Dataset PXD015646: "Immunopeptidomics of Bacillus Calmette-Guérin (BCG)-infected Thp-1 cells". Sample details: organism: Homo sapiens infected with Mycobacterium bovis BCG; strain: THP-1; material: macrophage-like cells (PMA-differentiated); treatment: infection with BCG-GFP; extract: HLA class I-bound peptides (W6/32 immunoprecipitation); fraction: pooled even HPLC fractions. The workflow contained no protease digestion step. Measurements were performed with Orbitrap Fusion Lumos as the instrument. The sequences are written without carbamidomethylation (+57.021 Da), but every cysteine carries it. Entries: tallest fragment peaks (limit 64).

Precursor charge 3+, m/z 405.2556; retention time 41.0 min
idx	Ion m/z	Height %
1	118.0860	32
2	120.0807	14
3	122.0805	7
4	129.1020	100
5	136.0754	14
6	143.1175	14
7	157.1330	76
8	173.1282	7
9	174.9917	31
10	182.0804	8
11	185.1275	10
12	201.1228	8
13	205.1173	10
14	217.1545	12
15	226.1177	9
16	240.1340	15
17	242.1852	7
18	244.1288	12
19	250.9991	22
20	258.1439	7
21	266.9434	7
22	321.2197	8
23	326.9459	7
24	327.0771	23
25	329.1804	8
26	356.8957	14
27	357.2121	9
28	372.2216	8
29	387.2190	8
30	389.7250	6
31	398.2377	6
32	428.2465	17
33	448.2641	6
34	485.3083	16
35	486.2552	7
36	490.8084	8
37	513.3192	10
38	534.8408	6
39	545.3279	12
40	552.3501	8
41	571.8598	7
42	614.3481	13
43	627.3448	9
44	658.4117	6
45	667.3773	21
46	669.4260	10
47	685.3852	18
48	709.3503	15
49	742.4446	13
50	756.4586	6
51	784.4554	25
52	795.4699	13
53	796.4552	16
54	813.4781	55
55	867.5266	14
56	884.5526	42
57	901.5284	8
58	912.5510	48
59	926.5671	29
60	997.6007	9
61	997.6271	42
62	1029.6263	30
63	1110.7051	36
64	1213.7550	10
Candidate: ALKDKIEKAVV
How sure: 99%
Mods: none | Error: +0.7 ppm | Protein match: Endoplasmin (HSP90B1, P14625) | Protein positions: 626-636 | Order not shown by the fragments: E7-K8
What each peak is: 118.0860 is y1+, 157.1330 is a2+, 185.1275 is b2+, 217.1545 is y2+, 329.1804 is internal EKA, 357.2121 is internal LKD, 372.2216 is internal KDK, 428.2465 is b4+, 485.3083 is internal LKDK, 486.2552 is internal DKIE, 545.3279 is y5+, 571.8598 is y10++, 658.4117 is y6+, 669.4260 is b6+, 901.5284 is y8+, 926.5671 is b8+, 997.6007 is b9+, 1029.6263 is y9+, 1213.7550 is prec+